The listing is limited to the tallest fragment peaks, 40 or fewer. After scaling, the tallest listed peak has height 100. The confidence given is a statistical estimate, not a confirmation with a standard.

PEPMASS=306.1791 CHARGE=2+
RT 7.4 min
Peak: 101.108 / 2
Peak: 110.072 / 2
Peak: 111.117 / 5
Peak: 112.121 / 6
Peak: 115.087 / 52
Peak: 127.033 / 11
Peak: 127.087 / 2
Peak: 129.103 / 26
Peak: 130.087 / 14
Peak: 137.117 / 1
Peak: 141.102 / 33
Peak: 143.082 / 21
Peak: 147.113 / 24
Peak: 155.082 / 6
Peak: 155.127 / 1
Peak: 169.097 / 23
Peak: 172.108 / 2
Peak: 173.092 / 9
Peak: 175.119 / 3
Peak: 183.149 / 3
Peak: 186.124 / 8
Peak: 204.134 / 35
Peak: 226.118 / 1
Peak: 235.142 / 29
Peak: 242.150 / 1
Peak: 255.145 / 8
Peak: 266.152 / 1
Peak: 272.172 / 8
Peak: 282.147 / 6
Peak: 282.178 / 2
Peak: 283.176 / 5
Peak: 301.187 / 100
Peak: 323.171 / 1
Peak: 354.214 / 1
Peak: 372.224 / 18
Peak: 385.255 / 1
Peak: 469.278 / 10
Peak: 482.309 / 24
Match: AAPAPGK
P(correct): 0.99
Modified residues: none; Formula: C27H46N8O8; Calculated monoisotopic mass: 610.3439 Da; Error: -0.3 ppm; Matched intensity: 82%; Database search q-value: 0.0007; Protein: Treacle protein (TCOF1, Q13428); Position in protein: 238-244; Neutral mass: 610.344 Da; Residues whose order the peaks leave open: none
Ion assignments:
mz,ion
101.108,K immonium
115.087,a2
127.087,int. PG-CO
129.103,y1-H2O
130.087,y1-NH3
141.102,int. AP-CO
143.082,b2
147.113,y1
155.082,int. PG
169.097,int. AP
186.124,y2-H2O
204.134,y2
226.118,int. APG
235.142,y5++
266.152,int. PAP
283.176,y3-H2O
301.187,y3
323.171,int. PAPG
354.214,y4-H2O
372.224,y4
469.278,y5

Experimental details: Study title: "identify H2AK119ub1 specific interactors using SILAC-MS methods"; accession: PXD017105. The sample was sourced from Homo sapiens. Conditions of this sample: strain: HEK293T; material: nuclear extract pull-down; extract: mononucleosome pull-down, in-gel digest; bait: H2AK119ub1 mononucleosome and unmodified H2A mononucleosome mixed. The proteins had been digested by trypsin. Acquisition details: instrument Q Exactive, fragmentation HCD.